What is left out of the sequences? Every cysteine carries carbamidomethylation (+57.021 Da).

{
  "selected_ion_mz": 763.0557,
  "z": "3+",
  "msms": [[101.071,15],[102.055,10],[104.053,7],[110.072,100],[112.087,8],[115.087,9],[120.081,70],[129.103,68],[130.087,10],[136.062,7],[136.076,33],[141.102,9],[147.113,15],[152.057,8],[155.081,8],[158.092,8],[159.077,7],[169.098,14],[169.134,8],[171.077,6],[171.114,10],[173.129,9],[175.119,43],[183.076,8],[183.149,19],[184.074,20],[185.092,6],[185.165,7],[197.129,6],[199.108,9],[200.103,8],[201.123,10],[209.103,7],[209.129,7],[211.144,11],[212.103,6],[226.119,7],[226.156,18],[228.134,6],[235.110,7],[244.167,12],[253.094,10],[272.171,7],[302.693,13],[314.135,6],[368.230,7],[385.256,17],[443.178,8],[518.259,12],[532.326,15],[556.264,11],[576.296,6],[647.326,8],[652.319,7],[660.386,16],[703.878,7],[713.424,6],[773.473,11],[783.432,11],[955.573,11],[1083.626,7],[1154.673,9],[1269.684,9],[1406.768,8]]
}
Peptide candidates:
#1 KPTDELVHDAQS[Phospho]LLQFPIR | firm
PTMs: phosphorylation on S12
Theoretical neutral mass: 2286.1409 Da
Mass error: +1.9 ppm
Share of listed intensity explained: 59%
Cleavages seen: 8 of 18
Order not fixed by the main ion series: K1-P2, T3-V7, H8-D9, A10-L13, P17-I18
Peak identities:
101.07  immonium Q
102.06  immonium E
110.07  immonium H
112.09  immonium R-NH3
120.08  immonium F
158.09  y1-NH3
171.11  int. PT-CO
175.12  y1
183.15  int. PI-CO
199.11  int. PT
200.10  int. AQ
209.13  b2-NH3
211.14  int. PI
226.16  b2
253.09  int. HD
314.14  int. PTD
368.23  y3-NH3
385.26  y3
443.18  int. PTDE
518.26  b9^2+
532.33  y4
556.26  int. PTDEL
652.32  b12-H3PO4^2+
660.39  y5
703.88  y12-H3PO4^2+
773.47  y6
783.43  b7
955.57  y8-H3PO4
1083.63  y9-H3PO4
1154.67  y10-H3PO4
1269.68  y11-H3PO4
1406.77  y12-H3PO4

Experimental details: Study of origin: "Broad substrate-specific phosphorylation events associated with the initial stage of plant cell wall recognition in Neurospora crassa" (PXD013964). The origin of the sample is Neurospora crassa. Instrument for these spectra: Q Exactive.